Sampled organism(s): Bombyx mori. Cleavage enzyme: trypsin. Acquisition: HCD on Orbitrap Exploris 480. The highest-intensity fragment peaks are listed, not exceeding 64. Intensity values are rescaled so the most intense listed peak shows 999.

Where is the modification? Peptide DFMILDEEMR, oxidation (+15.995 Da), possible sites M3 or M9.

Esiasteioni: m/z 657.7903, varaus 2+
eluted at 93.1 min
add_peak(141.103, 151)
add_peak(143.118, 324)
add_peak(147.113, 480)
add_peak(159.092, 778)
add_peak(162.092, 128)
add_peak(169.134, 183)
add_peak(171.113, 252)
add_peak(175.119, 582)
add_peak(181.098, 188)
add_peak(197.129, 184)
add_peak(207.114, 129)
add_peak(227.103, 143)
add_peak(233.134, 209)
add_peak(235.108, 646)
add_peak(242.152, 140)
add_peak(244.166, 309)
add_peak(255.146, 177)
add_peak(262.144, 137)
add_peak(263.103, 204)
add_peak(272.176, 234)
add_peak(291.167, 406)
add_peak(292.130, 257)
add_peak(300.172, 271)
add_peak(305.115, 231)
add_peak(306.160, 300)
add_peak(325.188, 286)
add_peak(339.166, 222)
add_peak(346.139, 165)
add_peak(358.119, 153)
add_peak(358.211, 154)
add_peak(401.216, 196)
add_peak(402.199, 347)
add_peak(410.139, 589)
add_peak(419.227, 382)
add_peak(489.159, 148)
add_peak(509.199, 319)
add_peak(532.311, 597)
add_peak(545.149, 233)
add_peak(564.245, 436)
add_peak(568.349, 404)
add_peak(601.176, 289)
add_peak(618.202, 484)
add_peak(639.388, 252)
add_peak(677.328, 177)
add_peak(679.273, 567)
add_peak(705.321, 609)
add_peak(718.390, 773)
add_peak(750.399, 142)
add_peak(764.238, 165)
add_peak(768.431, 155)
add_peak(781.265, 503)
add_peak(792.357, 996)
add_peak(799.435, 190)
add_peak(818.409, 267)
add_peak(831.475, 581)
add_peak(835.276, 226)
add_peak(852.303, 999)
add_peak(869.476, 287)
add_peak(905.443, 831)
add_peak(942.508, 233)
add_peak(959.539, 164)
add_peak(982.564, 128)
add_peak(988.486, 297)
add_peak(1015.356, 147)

The site is M3, that is, DFM(ox)ILDEEMR. Ion evidence (b3 at 410.139, y6 at 792.357 and y7 at 905.443) fits M3, not M9.

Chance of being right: 0.99
Ion assignments: 175.119 y1, 235.108 a2, 263.103 b2, 306.160 y2, 346.139 b3-CH4SO, 410.139 b3, 564.245 y4, 679.273 y5, 792.357 y6, 905.443 y7, 988.486 y8-CH4SO